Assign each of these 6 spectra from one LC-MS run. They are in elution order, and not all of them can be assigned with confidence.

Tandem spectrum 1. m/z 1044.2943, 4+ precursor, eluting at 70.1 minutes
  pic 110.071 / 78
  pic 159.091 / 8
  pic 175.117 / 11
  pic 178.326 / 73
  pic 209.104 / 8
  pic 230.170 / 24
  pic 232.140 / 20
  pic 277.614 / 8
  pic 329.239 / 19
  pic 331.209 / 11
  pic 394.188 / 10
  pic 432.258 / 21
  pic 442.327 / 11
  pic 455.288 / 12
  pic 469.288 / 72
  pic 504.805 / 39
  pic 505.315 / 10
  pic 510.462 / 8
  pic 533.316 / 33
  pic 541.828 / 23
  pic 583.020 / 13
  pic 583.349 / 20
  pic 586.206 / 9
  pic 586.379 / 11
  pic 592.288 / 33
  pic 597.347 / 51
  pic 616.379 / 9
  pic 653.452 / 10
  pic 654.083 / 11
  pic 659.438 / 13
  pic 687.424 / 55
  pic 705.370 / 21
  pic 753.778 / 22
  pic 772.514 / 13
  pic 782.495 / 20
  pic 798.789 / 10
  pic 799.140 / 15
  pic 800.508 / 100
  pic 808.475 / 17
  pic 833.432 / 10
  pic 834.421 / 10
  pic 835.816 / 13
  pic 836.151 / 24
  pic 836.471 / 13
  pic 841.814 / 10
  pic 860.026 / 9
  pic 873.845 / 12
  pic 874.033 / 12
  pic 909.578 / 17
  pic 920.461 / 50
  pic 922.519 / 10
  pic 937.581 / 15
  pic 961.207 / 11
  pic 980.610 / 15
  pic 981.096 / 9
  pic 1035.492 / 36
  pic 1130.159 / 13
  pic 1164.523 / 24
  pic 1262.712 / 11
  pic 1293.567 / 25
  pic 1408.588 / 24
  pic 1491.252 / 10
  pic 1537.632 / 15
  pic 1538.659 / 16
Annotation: b6 800.508 | immonium H 110.071 | b7^2 469.288 | b5 687.424 | b10^2 597.347 | y8 920.461 | b8^2 504.805 | y9 1035.492 | y5 592.288 | b9^2 533.316 | y11 1293.567 | y10 1164.523 | tag ion 230.170 | y12 1408.588 | b18^3 753.778 | y4 432.258 | y6 705.370 | b13^3 13C 583.349 | y2 232.140 | b6-H2O 782.495 | b1 329.239 | b7 937.581 | y13 1537.632 | b13^3 583.020 | a6 772.514 | b18^2 1130.159 | b13^2 874.033 | b4 586.379 | b2 442.327 | y1 175.117 | y3 331.209 | b20^3 841.814 | y7 833.432 | int(PVK(tmt)V) 653.452 | b22^3 922.519 | int(HA) 209.104
Top hit: (tmt)-VLSGTIHAGQPVK(tmt)VLGENYTLEDEEDSQIC(cam)TVGR isolated at M+1 (confident, 98%)
Matched intensity: 70%; Cleavages seen: 25 of 33; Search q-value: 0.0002

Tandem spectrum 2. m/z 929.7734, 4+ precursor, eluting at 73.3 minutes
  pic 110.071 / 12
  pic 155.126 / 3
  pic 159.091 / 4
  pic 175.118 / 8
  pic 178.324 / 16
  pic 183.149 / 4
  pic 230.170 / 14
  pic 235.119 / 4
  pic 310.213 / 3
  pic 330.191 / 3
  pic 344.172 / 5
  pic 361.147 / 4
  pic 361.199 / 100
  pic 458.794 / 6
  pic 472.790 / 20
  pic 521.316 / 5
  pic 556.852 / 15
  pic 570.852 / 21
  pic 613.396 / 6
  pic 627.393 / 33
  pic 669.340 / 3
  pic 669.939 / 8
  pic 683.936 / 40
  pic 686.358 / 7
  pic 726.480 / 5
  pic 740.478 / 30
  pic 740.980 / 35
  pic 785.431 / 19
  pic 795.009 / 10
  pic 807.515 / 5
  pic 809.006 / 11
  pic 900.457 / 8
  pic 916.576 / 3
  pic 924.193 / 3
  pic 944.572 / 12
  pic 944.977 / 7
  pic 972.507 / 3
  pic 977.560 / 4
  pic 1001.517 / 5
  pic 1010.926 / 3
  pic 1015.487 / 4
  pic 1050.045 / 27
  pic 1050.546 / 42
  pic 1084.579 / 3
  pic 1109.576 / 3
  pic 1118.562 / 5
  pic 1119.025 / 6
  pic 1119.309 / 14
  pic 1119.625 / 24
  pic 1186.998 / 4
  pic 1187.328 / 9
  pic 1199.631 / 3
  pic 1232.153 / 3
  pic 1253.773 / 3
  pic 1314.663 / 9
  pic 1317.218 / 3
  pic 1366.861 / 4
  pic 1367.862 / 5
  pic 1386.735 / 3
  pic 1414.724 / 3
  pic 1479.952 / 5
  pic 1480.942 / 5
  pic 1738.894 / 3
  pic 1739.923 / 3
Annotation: y2 361.199 | y16^2 13C 1050.546 | b8^2 683.936 | b9^2 13C 740.980 | b7^2 627.393 | b9^2 740.478 | y16^2 1050.045 | b6^2 570.852 | b4^2 472.790 | y6 785.431 | tag ion 230.170 | b4 944.572 | immonium H 110.071 | b10^2 809.006 | y7 900.457 | y1 175.118 | y5 686.358 | y14^2 944.977 | b3 807.515 | b9 13C 1480.942 | b9 1479.952 | y15^2 1001.517 | b5^2 521.316 | b8 13C 1367.862 | y2-NH3 344.172 | y8 1015.487 | int(HP) 235.119 | b20^3 977.560 | b8 1366.861 | immonium W 159.091 | int(PVL) 310.213 | y17-H2O^2 1109.576 | b7 1253.773 | a4 916.576 | y5-NH3 669.340
Top hit: (tmt)-GYK(tmt)HPVLLLHPLGGWTK(tmt)DDDVPLDWR isolated at M+1 (confident, 99%)
Matched intensity: 74%; Cleavages seen: 16 of 25; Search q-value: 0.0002

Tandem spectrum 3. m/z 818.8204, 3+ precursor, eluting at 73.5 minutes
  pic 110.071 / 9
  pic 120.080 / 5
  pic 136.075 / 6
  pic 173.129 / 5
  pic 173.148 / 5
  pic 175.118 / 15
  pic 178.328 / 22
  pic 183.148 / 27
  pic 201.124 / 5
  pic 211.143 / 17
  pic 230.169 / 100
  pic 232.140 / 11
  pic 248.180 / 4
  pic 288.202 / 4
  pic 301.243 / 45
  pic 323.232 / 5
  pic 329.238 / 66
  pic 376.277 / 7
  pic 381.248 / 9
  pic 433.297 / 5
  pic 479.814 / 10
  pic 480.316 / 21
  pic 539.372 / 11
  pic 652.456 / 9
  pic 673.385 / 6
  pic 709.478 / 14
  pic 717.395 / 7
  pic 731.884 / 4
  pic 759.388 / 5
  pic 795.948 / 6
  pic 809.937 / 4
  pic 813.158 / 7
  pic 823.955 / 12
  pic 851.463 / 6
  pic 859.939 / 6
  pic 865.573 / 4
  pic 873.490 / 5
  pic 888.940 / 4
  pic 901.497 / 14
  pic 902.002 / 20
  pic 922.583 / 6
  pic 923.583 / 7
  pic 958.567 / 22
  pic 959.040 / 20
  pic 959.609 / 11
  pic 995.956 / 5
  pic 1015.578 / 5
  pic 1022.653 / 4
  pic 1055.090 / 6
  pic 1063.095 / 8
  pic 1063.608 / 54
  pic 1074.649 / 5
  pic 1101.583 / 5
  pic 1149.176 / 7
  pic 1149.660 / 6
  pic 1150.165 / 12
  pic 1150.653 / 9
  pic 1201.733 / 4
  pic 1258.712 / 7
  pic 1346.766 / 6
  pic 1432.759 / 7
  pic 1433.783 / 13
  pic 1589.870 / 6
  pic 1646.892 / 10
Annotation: tag ion 230.169 | b1 329.238 | a1 301.243 | int(PIIGV) 480.316 | y16^2 13C 902.002 | y1 175.118 | y16^2 901.497 | b5 709.478 | b3 539.372 | y6^2 479.814 | int(PIIG) 381.248 | b4 652.456 | y19^2 1063.095 | y9 1258.712 | b8 13C 923.583 | y10^2 673.385 | b8 922.583 | y3^2 323.232 | b7 865.573 | y2 288.202
Top hit: (tmt)-VPIIGVGGVSSGQDALEK(tmt)IR isolated at M+1 (probable, 95%); else (tmt)-VPIIGVGGVSSGQ(deam)DALEK(tmt)IR (unlikely, 5%)
The 1 Da shift has two readings: isotope or deamidation.
Matched intensity: 48%; Cleavages seen: 12 of 19; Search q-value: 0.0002

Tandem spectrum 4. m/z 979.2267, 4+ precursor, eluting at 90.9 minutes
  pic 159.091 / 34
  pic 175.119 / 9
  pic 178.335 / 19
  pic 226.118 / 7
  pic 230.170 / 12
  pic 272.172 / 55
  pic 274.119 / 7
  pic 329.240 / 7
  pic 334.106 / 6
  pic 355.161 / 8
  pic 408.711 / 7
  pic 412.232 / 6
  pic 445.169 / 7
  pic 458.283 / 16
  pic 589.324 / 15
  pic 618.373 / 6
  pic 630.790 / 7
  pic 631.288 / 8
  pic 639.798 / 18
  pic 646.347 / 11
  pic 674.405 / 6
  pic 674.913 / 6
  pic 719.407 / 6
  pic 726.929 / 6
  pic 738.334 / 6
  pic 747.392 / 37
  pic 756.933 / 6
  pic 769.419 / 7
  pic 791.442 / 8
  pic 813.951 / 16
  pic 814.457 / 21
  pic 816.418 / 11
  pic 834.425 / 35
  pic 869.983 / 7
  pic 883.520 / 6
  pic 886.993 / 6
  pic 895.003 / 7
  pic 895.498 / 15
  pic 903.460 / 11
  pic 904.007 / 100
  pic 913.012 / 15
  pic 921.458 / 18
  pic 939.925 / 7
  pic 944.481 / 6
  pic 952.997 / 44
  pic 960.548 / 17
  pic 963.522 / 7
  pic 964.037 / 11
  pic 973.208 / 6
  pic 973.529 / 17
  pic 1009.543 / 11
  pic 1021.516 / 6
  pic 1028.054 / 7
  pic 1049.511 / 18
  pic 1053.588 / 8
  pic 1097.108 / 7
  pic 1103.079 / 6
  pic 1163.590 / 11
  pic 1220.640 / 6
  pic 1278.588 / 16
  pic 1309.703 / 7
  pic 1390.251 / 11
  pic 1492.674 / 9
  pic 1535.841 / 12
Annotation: y14-H3PO4^2 904.007 | y2 272.172 | y14^2 952.997 | b5 747.392 | b6 834.425 | immonium W 159.091 | b7 921.458 | b8 1049.511 | y15-H3PO4^2 960.548 | b2 458.283 | b10 1278.588 | b3 589.324 | tag ion 230.170 | b6-H2O 816.418 | y15^2 1009.543 | b4 646.347 | b12 1492.674 | y1 175.119 | int(PQE) 355.161 | y16-H3PO4^2 1053.588 | y17-H3PO4^2 1097.108 | int(SW) 274.119 | int(PQ) 226.118 | b1 329.240 | int(SQND) 445.169 | y14-NH3^2 944.481 | y11-H3PO4^2 726.929 | a8 1021.516 | int(DMS) 334.106 | y4-H3PO4 412.232
Top hit: (tmt)-VEMGTSSQNDVDMSWIPQETLNQINK(tmt)AS(ph)PR (confident, 98%)
Matched intensity: 63%; Cleavages seen: 14 of 29

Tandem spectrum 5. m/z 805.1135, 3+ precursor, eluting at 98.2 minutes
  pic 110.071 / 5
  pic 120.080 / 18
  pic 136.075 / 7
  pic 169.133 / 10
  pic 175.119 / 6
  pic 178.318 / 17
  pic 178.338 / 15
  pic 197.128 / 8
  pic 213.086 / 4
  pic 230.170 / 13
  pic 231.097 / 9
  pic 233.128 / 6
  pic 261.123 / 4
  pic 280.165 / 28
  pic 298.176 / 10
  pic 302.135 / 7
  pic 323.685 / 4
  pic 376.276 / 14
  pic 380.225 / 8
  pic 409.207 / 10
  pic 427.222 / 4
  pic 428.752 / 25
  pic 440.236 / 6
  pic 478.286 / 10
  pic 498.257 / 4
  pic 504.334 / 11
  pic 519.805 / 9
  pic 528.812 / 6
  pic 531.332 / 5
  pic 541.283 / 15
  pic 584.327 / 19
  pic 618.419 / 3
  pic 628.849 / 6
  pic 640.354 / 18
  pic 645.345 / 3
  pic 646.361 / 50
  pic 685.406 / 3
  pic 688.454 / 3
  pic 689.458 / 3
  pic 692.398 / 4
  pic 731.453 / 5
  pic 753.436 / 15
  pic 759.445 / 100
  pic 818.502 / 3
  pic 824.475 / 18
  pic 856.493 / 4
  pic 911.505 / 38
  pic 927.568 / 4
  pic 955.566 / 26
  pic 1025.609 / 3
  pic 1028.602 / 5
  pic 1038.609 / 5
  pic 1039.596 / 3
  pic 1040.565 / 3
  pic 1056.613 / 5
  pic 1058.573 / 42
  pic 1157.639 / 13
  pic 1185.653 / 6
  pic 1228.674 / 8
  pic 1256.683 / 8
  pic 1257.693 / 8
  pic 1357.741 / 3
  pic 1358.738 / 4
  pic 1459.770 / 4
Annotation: b4 759.445 | b3 646.361 | y10 1058.573 | y9 911.505 | int(PVT-H2O) 280.165 | b6 955.566 | b5^2 428.752 | b8-H2O^2 584.327 | y6 640.354 | y8 824.475 | immonium F 120.080 | y5 541.283 | y7 753.436 | tag ion 230.170 | y11 1157.639 | b6^2 478.286 | int(PV-CO) 169.133 | int(PVT) 298.176 | int(TE) 231.097 | b7-H2O^2 519.805 | y12 1228.674 | b4^2 380.225 | b9 13C 1257.693 | int(PV) 197.128 | b9 1256.683 | int(TEA) 302.135 | y4 440.236 | b7^2 528.812 | b8 1185.653 | y1 175.119 | b9^2 628.849 | b7-H2O 1038.609 | a4 731.453 | b2 531.332 | b7 1056.613 | immonium H 110.071 | b3^2 323.685 | int(TE-H2O) 213.086 | a6 927.568 | b5 856.493 | int(PVTEA) 498.257 | y10-H2O 1040.565
Top hit: (tmt)-TK(lac)DLPVTEAVFSALVTGHAR (likely, 75%)

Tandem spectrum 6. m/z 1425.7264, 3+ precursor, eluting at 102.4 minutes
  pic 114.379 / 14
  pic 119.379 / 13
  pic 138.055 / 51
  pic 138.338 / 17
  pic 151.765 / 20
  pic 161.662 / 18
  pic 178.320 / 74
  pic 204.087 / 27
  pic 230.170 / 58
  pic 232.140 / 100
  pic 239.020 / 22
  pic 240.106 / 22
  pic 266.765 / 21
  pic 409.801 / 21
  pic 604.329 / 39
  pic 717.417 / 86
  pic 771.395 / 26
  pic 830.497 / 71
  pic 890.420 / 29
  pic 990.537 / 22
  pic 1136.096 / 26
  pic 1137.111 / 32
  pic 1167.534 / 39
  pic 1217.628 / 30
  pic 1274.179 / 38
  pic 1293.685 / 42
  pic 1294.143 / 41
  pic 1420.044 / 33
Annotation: y2 232.140 | b4 717.417 | b5 830.497 | tag ion 230.170 | b3 604.329 | y11 1167.534 | b17^2 1274.179 | b16^2 1217.628 | y9 890.420 | b15^2 1136.096 | b6 990.537
Top hit: (tmt)-TC(cam)LLIC(cam)YTTNAFPK(tmt)EYIPTVFDNYSAQSAVDGR isolated at M+2 (probable, 90%)
Matched intensity: 52%; Cleavages seen: 10 of 32; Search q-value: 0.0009

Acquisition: Sample from Homo sapiens. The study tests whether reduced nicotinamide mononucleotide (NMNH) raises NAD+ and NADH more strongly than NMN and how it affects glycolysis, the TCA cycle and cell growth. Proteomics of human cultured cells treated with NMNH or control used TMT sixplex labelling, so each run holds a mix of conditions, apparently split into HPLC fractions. Conditions of this sample: material: cultured cells. The sample was digested using trypsin. Instrument used: Orbitrap Fusion Lumos. Fragmentation used: HCD.